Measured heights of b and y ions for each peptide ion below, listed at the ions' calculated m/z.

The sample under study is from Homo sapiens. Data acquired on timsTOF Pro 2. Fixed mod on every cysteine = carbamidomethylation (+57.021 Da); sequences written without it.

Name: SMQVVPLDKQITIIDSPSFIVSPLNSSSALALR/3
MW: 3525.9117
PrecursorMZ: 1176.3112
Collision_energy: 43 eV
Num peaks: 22
347.138 32 b3+
446.207 36 b4+
545.275 48 b5+
564.822 74 y11++
608.338 15 y12++
727.408 45 b13++
783.950 100 b14++
879.991 53 y17++
923.507 59 y18++
977.022 33 b18++
1031.584 39 y10+
1107.098 36 b20++
1128.637 80 y11+
1156.632 80 b21++
1200.148 53 b22++
1201.171 36 y23++
1215.669 70 y12+
1314.738 17 y13+
1427.822 17 y14+
1453.808 55 b13+
1491.829 36 y28++
1541.363 18 y29++

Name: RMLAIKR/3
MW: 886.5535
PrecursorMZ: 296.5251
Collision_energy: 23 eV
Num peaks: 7
288.149 59 b2+
303.214 100 y2+
401.233 96 b3+
416.298 68 y3+
472.270 26 b4+
487.335 13 y4+
600.419 52 y5+

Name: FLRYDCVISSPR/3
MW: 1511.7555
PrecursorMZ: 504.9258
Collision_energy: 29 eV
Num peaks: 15
272.172 19 y2+
359.204 22 y3+
417.261 24 b3+
428.195 7 b6++
446.236 69 y4+
559.320 100 y5+
580.324 23 b4+
626.809 8 y10++
658.388 30 y6+
683.351 8 y11++
695.351 44 b5+
818.419 36 y7+
855.382 39 b6+
954.450 16 b7+
1096.509 15 y9+

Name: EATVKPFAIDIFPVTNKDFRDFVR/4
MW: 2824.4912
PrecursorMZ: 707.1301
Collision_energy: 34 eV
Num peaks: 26
302.135 67 b3+
420.230 94 y6++
421.256 99 y3+
422.732 39 b8++
477.743 21 y7++
479.274 43 b9++
529.298 18 b5+
536.283 54 y4+
536.787 22 b10++
541.791 11 y8++
649.336 84 y10++
698.870 18 y11++
747.397 100 y12++
773.419 11 b7+
820.931 43 y13++
839.452 28 y6+
844.456 10 b8+
877.473 38 y14++
934.986 11 y15++
954.479 26 y7+
957.540 10 b9+
991.528 19 y16++
1067.565 9 b19++
1072.567 53 b10+
1149.108 19 y19++
1185.651 45 b11+

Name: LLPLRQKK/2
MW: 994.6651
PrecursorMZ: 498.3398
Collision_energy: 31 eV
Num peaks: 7
275.208 31 y2+
403.266 7 y3+
559.367 34 y4+
672.452 48 y5+
769.504 100 y6+
849.567 8 b7+
882.588 15 y7+

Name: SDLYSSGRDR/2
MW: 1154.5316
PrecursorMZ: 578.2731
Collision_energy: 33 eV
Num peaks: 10
290.146 18 y2+
316.150 81 b3+
479.214 42 b4+
503.268 100 y4+
566.246 39 b5+
590.300 58 y5+
677.333 37 y6+
840.396 74 y7+
866.400 61 b8+
981.427 77 b9+

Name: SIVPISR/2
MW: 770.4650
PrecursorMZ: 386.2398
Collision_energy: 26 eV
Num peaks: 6
262.151 38 y2+
375.235 38 y3+
397.245 18 b4+
472.288 100 y4+
571.356 44 y5+
684.440 14 y6+